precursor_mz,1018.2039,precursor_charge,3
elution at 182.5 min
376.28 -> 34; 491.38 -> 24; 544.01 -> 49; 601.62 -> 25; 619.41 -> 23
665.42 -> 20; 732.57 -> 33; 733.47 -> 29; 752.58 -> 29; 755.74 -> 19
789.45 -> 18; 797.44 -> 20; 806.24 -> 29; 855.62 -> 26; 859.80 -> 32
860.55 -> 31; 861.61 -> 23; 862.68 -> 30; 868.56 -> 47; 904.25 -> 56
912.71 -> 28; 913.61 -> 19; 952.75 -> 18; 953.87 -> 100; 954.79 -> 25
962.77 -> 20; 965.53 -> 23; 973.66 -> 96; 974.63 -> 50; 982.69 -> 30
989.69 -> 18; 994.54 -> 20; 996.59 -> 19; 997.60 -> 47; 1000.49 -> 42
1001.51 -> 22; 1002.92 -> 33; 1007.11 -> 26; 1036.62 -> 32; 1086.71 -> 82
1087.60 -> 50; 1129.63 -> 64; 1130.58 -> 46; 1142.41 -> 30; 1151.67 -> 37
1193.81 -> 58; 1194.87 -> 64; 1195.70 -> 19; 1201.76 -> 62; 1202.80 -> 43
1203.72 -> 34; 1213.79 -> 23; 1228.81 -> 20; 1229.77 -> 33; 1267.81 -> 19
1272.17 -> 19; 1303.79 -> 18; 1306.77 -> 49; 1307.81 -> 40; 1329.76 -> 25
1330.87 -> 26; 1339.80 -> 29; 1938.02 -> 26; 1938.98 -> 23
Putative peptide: [TMT6plex]-EHPFVLQ[Deamidated]SVGGQTLTVFTESSSDK[TMT6plex]
Probability correct: 65%
Other contenders: [TMT6plex]-EHPFVLQSVGGQ[Deamidated]TLTVFTESSSDK[TMT6plex] (25%)
Too few site-determining ions to place the modification firmly.
Protein: General transcription factor IIF subunit 2 (GTF2F2, P13984)
Taxon: Homo sapiens
Observed mass: 3051.590 Da
Labelled peaks (top candidate):
376.28 y1
491.38 y2
665.42 y4
752.58 y5
755.74 b12++
806.24 b13++
862.68 b14++
952.75 b6
962.77 b16++
965.53 y7-NH3
982.69 y7
1086.71 b18++
1129.63 y8
1130.58 y8 13C
1194.87 b20++
1228.81 y9
1267.81 b9
1306.77 b10-H2O
1307.81 b10-H2O 13C
1329.76 y10

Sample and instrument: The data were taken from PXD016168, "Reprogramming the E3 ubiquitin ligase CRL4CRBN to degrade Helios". The biological source of the sample is Homo sapiens. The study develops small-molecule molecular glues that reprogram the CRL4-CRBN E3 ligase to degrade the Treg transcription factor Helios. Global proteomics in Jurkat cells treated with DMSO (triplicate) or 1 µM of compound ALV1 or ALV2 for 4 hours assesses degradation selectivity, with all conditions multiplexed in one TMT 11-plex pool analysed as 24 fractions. The digestion used trypsin. Which instrument and fragmentation? Orbitrap Fusion Lumos and CID. Fragments were measured at unit resolution, so match them within 0.5 m/z.